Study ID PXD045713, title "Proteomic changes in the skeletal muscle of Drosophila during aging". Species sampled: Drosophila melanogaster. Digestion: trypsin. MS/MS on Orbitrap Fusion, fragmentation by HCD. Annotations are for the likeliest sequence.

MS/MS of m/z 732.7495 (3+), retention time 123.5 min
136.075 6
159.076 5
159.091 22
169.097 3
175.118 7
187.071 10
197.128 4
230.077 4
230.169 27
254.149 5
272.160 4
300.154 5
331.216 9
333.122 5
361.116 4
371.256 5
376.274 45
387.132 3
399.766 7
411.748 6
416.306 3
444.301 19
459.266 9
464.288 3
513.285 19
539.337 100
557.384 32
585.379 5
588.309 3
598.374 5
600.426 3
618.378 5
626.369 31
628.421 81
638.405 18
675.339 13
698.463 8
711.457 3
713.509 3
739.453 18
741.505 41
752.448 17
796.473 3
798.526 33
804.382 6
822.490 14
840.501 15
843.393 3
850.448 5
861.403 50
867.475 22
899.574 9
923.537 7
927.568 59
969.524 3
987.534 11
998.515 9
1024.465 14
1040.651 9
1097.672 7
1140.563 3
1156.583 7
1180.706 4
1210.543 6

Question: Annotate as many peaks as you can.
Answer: 376.274: y1 +K[+229.1629] | 539.337: y2 +Y | 638.405: y3 +V | 752.448: y4 +N | 867.475: y5 +D | 998.515: y6 +M | 1156.583: y8 +GT | 331.216: b1 +[+229.1629]-T | 444.301: b2 +I | 557.384: b3 +L | 628.421: b4 +A | 741.505: b5 +I | 798.526: b6 +G | 927.568: b7 +E | 1040.651: b8 +L | 1097.672: b9 +G | 850.448: y5-NH3 | 1180.706: b10-H2O | 416.306: a2 | 600.426: a4 | 713.509: a5 | 899.574: a7 | 159.076: internal-GT | 187.071: internal-GE | 230.077: internal-DN | 254.149: internal-LGT-H2O | 272.160: internal-LGT | 300.154: internal-IGE | 361.116: internal-MDN | 136.075: immonium Y | 230.169: whole tag

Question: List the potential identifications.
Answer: {"[+229.1629]-TILAIGELGTMDNVYK[+229.1629]": "almost certain"}

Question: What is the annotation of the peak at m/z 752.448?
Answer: Ion y4 is the peak at m/z 752.448: the last 4 residues (NVYK), charge 1+.

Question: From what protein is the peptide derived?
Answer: deoxyribose-phosphate aldolase (Dera, Q7K209), residues 200 to 215; the same sequence is also encoded elsewhere (other genes: 1).